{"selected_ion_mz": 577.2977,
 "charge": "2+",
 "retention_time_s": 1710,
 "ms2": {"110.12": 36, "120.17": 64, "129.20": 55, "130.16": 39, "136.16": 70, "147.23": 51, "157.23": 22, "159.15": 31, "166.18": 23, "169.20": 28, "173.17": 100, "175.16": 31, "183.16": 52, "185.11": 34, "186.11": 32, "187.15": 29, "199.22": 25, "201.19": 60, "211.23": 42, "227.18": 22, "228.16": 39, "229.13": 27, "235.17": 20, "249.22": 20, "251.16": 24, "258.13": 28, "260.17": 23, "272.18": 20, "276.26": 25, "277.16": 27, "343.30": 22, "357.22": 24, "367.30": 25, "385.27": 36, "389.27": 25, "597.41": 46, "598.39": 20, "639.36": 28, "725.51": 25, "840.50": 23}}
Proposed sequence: LNTWSYLEK
How sure: near certain
Modifications: none
Formula: C54H80N12O16
Matched intensity: 29%
Bonds covered: 5 of 8
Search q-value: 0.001
Protein: Glutathione S-transferase 1-1 (LOC725942, A0A7M7L334)
Position in protein: 175-183
Taxon: Apis mellifera
Measured neutral mass: 1152.581 Da
Order not fixed by the main ion series: L1-N2, T3-W4, S5-Y6
Fragment annotation:
| m/z | ion |
|---|---|
| 136.16 | imm. Y |
| 129.20 | y1-18 |
| 147.23 | y1 |
| 211.23 | b2-17 |
| 228.16 | b2 |
| 159.15 | imm. W |
| 639.36 | y5 |
| 258.13 | y2-18 |
| 276.26 | y2 |
| 389.27 | y3 |

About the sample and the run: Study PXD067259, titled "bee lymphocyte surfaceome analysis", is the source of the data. The sample derives from Apis mellifera. Experimental condition: material: hemocytes; extract: cell-surface tryptic shaving peptides. The protease used was trypsin. Instrument: Orbitrap Exploris 240 (fragmentation by HCD). Fragment masses are of low resolution, good to about 0.5 m/z.